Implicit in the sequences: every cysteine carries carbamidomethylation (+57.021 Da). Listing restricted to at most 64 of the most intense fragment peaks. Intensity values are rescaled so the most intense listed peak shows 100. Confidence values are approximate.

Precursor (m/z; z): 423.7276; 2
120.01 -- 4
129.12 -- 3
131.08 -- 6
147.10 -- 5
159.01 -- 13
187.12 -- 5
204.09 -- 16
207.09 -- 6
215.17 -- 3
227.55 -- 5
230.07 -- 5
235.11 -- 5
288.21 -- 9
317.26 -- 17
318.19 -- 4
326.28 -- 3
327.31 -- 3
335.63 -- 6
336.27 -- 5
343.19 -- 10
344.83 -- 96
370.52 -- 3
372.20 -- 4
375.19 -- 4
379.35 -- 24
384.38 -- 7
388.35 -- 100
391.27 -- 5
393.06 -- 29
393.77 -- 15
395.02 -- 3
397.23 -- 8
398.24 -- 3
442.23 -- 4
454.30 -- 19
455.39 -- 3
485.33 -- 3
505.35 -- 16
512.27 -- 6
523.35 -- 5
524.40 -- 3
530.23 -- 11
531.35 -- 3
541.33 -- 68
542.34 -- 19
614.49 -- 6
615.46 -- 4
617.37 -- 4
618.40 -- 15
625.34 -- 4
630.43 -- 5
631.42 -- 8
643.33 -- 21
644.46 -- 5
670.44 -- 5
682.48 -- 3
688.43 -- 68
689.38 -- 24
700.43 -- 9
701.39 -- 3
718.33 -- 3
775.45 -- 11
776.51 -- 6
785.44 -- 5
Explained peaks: 388.35 y7^2+ | 344.83 y6^2+ | 541.33 y5 | 688.43 y6 | 393.06 b4 | 379.35 y7-18^2+ | 689.38 y6 13C | 643.33 b6 | 454.30 y4 | 542.34 y5 13C | 317.26 y3 | 204.09 y2 | 159.01 b2 | 530.23 b5 | 775.45 y7 | 288.21 b3-18 | 700.43 b7 | 131.08 a2 | 776.51 y7 13C | 512.27 b5-18 | 187.12 y2-17 | 523.35 y5-18 | 670.44 y6-18 | 147.10 y1 | 644.46 b6 13C | 120.01 imm(F) | 625.34 b6-18 | 375.19 b4-18 | 455.39 y4 13C | 129.12 y1-18 | 701.39 b7 13C | 531.35 b5 13C
Best candidate: ASFSHIGK, high
Molecular formula: C38H59N11O11; Monoisotopic mass: 845.4396 Da; Error: +1.3 ppm; Cleavages seen: 7 of 7; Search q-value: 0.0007; Source protein: Dihydrolipoyl dehydrogenase (pdhD, Q600F1); Protein positions: 527-534; Residues whose order the peaks leave open: none

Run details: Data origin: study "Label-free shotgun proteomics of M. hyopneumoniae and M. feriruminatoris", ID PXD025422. The study's record names Mesomycoplasma hyopneumoniae 232 and Mycoplasma feriruminatoris. Washed cell pellets lysed in urea or SDS (FASP) buffer, reduced, alkylated, digested with Lys-C then trypsin, C18 desalted; nanoLC C18 120 min gradient on LTQ-Orbitrap Velos Pro, positive DDA top-20 CID. The sample: strain: 232; material: cells; medium: Hayflick medium without glucose with 0.5% sodium pyruvate; time: 48 h growth. Proteins were subjected to digestion with trypsin. Acquisition: CID on LTQ Orbitrap Velos. Fragment tolerance: 0.5 m/z.